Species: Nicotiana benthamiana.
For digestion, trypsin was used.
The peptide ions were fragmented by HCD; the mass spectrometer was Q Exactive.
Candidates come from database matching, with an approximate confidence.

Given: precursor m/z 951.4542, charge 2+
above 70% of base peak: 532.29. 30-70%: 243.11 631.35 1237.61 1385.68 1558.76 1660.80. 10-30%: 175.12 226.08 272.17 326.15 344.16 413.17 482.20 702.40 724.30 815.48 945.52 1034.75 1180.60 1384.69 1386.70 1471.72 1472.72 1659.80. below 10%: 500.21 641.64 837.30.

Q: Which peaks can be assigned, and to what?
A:
y1 175.12
y2 272.17
y4 532.29
y5 631.35
y6 702.40
y7 815.48
y10 1180.60
y11 1237.61
y12 1384.69
y13 1471.72
y14 1558.76
y15 1659.80
b2 243.11
b3 344.16
b2-NH3 226.08
b3-H2O 326.15
b4-H2O 413.17
b5-H2O 500.21
y13 M+1 1472.72
y15 M+1 1660.80

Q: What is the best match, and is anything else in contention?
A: NQTSSFGSYDLAVPYPR (very strong, 99%)

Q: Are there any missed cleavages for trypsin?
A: No, none.

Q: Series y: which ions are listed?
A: y1, y2, y4, y5, y6, y7, y10, y11, y12, y13, y14 and y15.

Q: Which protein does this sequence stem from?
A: UBX domain-containing protein 4 isoform X1 (LOC104214750, A0A1U7VKA8, Nicotiana sylvestris), residues 335 to 351 (shared; other genes: 1).

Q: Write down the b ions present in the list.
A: b2 and b3.